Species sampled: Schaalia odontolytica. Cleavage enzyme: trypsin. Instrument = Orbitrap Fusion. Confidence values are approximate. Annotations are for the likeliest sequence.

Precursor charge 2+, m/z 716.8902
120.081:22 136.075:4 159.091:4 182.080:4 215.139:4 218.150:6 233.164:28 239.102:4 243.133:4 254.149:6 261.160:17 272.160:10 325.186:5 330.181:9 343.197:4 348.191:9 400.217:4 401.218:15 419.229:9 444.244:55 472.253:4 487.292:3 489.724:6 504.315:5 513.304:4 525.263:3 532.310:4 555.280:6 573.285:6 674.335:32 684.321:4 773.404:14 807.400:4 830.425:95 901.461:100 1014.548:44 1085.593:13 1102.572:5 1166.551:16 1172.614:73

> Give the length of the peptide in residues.
It contains 14 residues.

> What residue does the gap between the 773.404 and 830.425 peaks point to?
A gap of 57.021 fits glycine (G), residue mass 57.021.

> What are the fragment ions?
y_2 +AK 218.150; y_4 +PE 444.244; y_5 +E 573.285; y_6 +T 674.335; y_7 +V 773.404; y_8 +G 830.425; y_9 +A 901.461; y_10 +L 1014.548; y_12 +SA 1172.614; b_2 +FL 261.160; b_3 +S 348.191; b_4 +A 419.229; b_5 +L 532.310; y_5-H2O 555.280; b_3-H2O 330.181; b_4-H2O 401.218; a_2 233.164; a_5 504.315; internal-LSA-H2O 254.149; internal-LSA 272.160; internal-SALA 343.197; immonium F 120.081

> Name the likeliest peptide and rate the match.
FLSALAGVTEPEAK
Est. probability: 99%
Runners-up: none